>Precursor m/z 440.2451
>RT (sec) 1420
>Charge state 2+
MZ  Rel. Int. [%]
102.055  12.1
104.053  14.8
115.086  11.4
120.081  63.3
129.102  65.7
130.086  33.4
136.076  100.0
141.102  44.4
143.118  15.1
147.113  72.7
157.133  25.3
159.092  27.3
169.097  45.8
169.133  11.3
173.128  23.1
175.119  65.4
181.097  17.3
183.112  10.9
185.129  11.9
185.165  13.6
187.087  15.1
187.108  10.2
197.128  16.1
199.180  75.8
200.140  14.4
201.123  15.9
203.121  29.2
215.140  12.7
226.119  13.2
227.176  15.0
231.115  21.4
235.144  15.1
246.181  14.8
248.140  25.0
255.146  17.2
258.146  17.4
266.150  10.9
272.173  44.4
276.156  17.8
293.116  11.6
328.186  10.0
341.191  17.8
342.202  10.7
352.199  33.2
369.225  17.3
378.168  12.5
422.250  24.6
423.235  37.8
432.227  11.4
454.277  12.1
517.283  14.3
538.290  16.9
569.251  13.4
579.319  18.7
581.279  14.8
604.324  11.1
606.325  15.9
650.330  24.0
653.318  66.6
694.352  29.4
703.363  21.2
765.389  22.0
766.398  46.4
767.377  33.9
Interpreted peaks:
y1 147.113
y2 276.156
y4 538.290
y5 653.318
y6 766.398
b2 227.176
b3 342.202
y1-18 129.102
y1-17 130.086
y2-18 258.146
a2 199.180
LDV internal 328.186
DVY internal 378.168
imm E 102.055
imm Y 136.076
Best match: LLDVYEK, 98%
Mods: none
Chemical formula: C41H66N8O13
Bond coverage: 5 of 6
Protein: F-box only protein 17 (FBXO17, Q96EF6)

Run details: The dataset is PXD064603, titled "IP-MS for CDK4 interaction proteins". Material from Homo sapiens was analysed. The sample: strain: HEK-293T; material: cells; genotype: Flag-CDK4 overexpression; treatment: anti-Flag immunoprecipitation; time: 48 h after transfection; extract: Flag M2-agarose pull-down, SDS-PAGE. The digestion used trypsin. Acquisition details: instrument Orbitrap Fusion Lumos, fragmentation HCD.